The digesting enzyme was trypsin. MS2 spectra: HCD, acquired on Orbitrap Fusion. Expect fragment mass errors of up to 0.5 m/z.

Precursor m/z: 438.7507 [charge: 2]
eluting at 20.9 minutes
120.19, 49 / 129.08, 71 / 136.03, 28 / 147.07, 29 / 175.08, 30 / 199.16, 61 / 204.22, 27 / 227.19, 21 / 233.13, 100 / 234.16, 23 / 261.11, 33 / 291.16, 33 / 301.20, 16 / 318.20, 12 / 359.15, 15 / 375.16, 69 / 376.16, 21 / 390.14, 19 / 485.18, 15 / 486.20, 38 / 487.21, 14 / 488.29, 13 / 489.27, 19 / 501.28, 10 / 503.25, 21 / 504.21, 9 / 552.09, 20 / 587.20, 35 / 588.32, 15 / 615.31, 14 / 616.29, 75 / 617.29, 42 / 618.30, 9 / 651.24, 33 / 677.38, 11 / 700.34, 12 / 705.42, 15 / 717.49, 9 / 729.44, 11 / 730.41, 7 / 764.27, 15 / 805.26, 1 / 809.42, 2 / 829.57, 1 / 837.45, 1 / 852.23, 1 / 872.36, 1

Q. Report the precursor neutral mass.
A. M = (m/z − 1.00728) × 2 = 875.487 Da.

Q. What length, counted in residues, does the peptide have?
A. Residues: 9.

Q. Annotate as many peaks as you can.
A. y1 +K at 147.07 | y2 +G at 204.22 | y4 +GG at 318.20 | y5 +G at 375.16 | y6 +Q at 503.25 | y7 +I at 616.29 | y8 +I at 729.44 | y1-H2O at 129.08 | y6-NH3 at 486.20 | a2 at 233.13 | y3 or b2 at 261.11 | b4-NH3 or y6-H2O at 485.18 | y5 iso1 at 376.16 | y6-NH3 iso1 at 487.21 | y6 iso1 at 504.21

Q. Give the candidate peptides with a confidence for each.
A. FIIQGGGGK
Estimated probability: 0.99
Competing matches: none